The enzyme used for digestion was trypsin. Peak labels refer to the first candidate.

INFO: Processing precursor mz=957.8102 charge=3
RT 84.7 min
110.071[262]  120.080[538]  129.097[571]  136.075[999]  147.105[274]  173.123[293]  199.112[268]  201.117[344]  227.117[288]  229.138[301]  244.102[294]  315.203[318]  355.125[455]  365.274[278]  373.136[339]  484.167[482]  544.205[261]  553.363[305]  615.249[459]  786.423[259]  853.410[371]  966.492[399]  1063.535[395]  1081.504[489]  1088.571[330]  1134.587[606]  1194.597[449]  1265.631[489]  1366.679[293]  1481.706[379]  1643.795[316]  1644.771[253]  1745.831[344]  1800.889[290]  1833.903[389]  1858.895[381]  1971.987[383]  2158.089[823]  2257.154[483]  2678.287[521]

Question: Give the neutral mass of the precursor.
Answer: By the relation M = (m/z − 1.00728) × 3, M is 2870.409 Da.

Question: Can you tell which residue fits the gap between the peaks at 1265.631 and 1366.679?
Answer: Here the gap is 101.048, a match for threonine (T) with its residue mass of 101.048.

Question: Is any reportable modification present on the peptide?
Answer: No modifications to list.

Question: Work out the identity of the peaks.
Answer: 120.08 is imm. F; 136.08 is imm. Y; 355.13 is b3-H2O; 373.14 is b3; 484.17 is b4-H2O; 853.41 is y7; 966.49 is y8; 1081.50 is y9; 1194.60 is y10; 1265.63 is y11; 1366.68 is y12; 1481.71 is y13; 1644.77 is y14; 1745.83 is y15; 1858.90 is y16; 1971.99 is y17; 2158.09 is y19; 2257.15 is y20

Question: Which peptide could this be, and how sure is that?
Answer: EDQELVSVLLTYDTALDLSDDFNKK 0.99